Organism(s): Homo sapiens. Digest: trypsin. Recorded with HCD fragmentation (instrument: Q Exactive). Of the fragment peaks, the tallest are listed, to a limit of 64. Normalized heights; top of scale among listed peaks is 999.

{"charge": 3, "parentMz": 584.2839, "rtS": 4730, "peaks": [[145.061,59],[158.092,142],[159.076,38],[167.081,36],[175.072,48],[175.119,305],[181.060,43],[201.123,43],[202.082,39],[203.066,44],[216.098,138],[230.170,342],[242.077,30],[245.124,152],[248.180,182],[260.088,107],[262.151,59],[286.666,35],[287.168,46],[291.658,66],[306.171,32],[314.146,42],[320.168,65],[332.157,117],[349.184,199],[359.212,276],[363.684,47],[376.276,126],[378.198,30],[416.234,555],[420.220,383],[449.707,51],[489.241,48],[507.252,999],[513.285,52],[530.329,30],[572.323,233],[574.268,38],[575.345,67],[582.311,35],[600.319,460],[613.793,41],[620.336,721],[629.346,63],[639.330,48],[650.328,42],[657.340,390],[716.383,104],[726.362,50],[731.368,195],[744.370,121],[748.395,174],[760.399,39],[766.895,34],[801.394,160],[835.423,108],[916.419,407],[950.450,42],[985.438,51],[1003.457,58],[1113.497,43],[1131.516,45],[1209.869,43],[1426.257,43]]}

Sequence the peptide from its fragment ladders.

The precursor appears at m/z 584.2839 with charge 3+; its neutral mass is 1749.830 Da.

Starting from water plus a proton (19.018), the y series reads from the C-terminus:
y1 175.119: +156.101 = R
y2 262.151: +87.032 = S
y3 349.184: +87.033 = S
y4 420.220: +71.036 = A
y5 507.252: +87.032 = S
y6 620.336: +113.084 = L/I
y7 748.395: +128.059 = Q
y8 835.423: +87.028 = S
y9 950.450: +115.027 = D
From the last y ion to the whole peptide (MH+): 800.39 = residues not identified by this step

b ions, from the N-terminus, starting at a proton (1.007):
b1 359.212: +358.205 = E with the terminal +229.16
b2 416.234: +57.022 = G
b3 513.285: +97.051 = P
b4 600.319: +87.034 = S
b5 657.340: +57.021 = G
b6 744.370: +87.030 = S
b7 801.394: +57.024 = G
b8 916.419: +115.025 = D
b9 1003.457: +87.038 = S
b10 1131.516: +128.059 = Q

Record: peptide [TMT6plex]-EGPSGSGDSQLSASSR, matched; mass 1749.833 Da, calculated. These steps cannot tell L from I.

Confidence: almost certain
Marked peaks: {"175.119": "y(1) +R", "262.151": "y(2) +S", "349.184": "y(3) +S", "420.220": "y(4) +A", "507.252": "y(5) +S", "620.336": "y(6) +L", "748.395": "y(7) +Q", "835.423": "y(8) +S", "950.450": "y(9) +D", "359.212": "b(1) +[TMT6plex]-E", "416.234": "b(2) +G", "513.285": "b(3) +P", "600.319": "b(4) +S", "657.340": "b(5) +G", "744.370": "b(6) +S", "801.394": "b(7) +G", "916.419": "b(8) +D", "1003.457": "b(9) +S", "1131.516": "b(10) +Q", "158.092": "y(1)-NH3", "245.124": "y(2)-NH3", "332.157": "y(3)-NH3", "489.241": "y(5)-H2O", "731.368": "y(7)-NH3", "582.311": "b(4)-H2O", "639.330": "b(5)-H2O", "726.362": "b(6)-H2O", "985.438": "b(9)-H2O", "1113.497": "b(10)-H2O", "572.323": "a(4)", "629.346": "a(5)", "145.061": "SG internal", "159.076": "SA internal", "175.072": "SS internal", "201.123": "LS internal", "202.082": "GSG internal", "203.066": "DS internal", "216.098": "SQ internal", "242.077": "SGD-H2O internal", "260.088": "SGD internal", "230.170": "intact tag"}